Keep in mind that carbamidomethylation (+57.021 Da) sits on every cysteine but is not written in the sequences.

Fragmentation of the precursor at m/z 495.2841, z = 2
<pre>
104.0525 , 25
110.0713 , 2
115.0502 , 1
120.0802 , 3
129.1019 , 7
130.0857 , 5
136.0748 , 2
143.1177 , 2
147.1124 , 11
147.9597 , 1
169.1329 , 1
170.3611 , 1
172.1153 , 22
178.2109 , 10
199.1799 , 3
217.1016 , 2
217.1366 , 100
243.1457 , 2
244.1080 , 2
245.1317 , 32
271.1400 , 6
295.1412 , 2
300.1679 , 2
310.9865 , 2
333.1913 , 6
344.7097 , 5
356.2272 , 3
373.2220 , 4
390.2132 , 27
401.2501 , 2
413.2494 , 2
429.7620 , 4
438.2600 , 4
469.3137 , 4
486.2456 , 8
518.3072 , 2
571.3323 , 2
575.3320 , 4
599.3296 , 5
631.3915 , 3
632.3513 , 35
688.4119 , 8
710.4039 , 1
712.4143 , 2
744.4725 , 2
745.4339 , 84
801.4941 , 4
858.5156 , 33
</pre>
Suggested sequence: MLLK[GG]GWK (prob. 0.99)
Calculated monoisotopic mass: 988.5528 Da
Intensity explained: 80%
Bonds covered: 6 of 6
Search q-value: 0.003
Protein: FAS-associated factor 1 (FAF1, Q9UNN5)
Protein positions: 140-146
Neutral mass: 988.554 Da
Interpreted peaks: M immonium at 104.0525 | y1-H2O at 129.1019 | y1-NH3 at 130.0857 | y1 at 147.1124 | a2 at 217.1366 | internal GW at 244.1080 | b2 at 245.1317 | internal K[GG]G at 300.1679 | y2 at 333.1913 | internal LK[GG] at 356.2272 | y5 2+ at 373.2220 | y3 at 390.2132 | internal LK[GG]G at 413.2494 | y6 2+ at 429.7620 | internal LLK[GG] at 469.3137 | internal K[GG]GW at 486.2456 | internal LK[GG]GW at 599.3296 | y4 at 632.3513 | y5 at 745.4339 | y6 at 858.5156

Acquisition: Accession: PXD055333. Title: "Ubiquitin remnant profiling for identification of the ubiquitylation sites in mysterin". Derived from Homo sapiens. Conditions of this sample: strain: HEK293T; material: cells; genotype: mysterin RZ finger mutant (H4509A) overexpression; extract: K-ε-GG ubiquitin remnant peptide enrichment. Protease: trypsin. Tandem mass spectra were obtained on Orbitrap Fusion Lumos by means of HCD fragmentation.